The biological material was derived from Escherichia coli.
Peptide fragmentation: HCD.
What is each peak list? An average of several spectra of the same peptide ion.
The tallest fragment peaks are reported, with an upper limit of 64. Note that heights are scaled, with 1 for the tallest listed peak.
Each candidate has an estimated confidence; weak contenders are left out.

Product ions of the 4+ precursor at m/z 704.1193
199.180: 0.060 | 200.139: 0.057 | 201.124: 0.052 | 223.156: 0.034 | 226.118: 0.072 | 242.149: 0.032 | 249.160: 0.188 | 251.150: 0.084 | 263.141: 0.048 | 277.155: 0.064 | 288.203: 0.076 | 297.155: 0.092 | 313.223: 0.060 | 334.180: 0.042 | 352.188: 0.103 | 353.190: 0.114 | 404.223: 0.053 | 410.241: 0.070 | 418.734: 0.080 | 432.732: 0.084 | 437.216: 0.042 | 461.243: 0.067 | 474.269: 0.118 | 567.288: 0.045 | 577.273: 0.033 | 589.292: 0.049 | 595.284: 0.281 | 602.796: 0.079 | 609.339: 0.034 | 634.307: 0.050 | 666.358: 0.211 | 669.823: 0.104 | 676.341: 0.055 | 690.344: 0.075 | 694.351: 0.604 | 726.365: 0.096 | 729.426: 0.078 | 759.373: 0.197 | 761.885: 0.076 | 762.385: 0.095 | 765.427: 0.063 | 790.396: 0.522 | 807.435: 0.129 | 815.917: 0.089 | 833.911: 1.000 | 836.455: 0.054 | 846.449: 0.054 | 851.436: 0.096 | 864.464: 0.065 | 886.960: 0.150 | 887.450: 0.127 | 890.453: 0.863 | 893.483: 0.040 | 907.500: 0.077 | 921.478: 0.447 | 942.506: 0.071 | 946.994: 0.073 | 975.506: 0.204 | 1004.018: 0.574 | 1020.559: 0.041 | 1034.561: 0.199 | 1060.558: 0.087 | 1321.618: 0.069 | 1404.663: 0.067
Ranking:
* HLADTGVLGGIISGAIAAYMFNRFYR	very strong
Modifications: none; Formula: C129H197N35O34S; Intensity explained: 72%; Organism: Escherichia coli; Stretches of unproven order: H1-L2, A3-D4, T5-G6, A18-R26
Identified fragments: 833.911 [y14^2] | 890.453 [y15^2] | 694.351 [b7] | 1004.018 [y18^2] | 790.396 [y13^2] | 921.478 [b10] | 595.284 [b6] | 666.358 [a7] | 975.506 [y17^2] | 1034.561 [b11] | 807.435 [b8] | 669.823 [y10^2] | 726.365 [y11^2] | 762.385 [y12^2 13C] | 1060.558 [y19^2] | 251.150 [b2] | 432.732 [b9^2] | 761.885 [y12^2] | 946.994 [y16^2] | 1321.618 [y10-NH3] | 461.243 [b10^2] | 864.464 [b9] | 676.341 [b7-H2O] | 846.449 [b9-H2O] | 836.455 [a9] | 404.223 [b8^2] | 201.124 [internal IS] | 634.307 [y9^2] | 567.288 [a6] | 437.216 [b4] | 893.483 [a10] | 223.156 [a2] | 577.273 [b6-H2O] | 242.149 [internal GAI]